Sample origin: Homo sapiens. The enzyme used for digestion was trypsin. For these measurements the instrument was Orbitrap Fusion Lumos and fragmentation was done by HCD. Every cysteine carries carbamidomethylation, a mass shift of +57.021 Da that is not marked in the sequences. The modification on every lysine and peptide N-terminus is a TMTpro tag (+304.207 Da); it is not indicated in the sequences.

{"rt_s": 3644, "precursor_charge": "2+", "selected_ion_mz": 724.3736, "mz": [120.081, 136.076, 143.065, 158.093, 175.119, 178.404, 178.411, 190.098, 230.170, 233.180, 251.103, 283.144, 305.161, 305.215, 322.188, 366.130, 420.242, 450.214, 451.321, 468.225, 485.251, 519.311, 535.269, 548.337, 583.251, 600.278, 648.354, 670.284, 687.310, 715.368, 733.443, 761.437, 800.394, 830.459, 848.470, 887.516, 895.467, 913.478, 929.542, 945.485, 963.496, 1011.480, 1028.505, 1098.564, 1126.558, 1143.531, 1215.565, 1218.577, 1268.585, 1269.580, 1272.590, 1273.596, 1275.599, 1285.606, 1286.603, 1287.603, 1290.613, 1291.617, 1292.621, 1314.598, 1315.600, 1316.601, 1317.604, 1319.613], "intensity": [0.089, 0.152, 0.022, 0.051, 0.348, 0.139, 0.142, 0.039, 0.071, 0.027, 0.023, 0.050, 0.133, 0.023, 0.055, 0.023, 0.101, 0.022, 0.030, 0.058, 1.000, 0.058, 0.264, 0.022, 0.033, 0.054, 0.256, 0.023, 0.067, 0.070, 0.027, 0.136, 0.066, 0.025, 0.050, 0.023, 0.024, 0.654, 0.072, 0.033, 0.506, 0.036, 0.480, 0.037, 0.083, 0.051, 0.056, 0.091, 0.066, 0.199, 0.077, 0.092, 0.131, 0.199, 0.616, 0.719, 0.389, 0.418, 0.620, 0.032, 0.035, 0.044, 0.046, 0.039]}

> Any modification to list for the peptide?
No, there is none to report.

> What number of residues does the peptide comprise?
It contains 9 residues.

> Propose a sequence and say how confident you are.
{"DDLLSDYFR": "99%"}

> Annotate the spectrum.
120.081 is immonium F, 136.076 is immonium Y, 158.093 is y1-NH3, 175.119 is y1, 305.161 is y2-NH3, 305.215 is tag ion, 322.188 is y2, 366.130 is SDY internal, 420.242 is b1, 468.225 is y3-NH3, 485.251 is y3, 535.269 is b2, 583.251 is y4-NH3, 600.278 is y4, 648.354 is b3, 670.284 is y5-NH3, 687.310 is y5, 715.368 is parent-H2O^2, 733.443 is a4, 761.437 is b4, 800.394 is y6, 830.459 is b5-H2O, 848.470 is b5, 895.467 is y7-H2O, 913.478 is y7, 945.485 is b6-H2O, 963.496 is b6, 1011.480 is y8-NH3, 1028.505 is y8, 1098.564 is a7, 1126.558 is b7

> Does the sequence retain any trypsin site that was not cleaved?
It has none.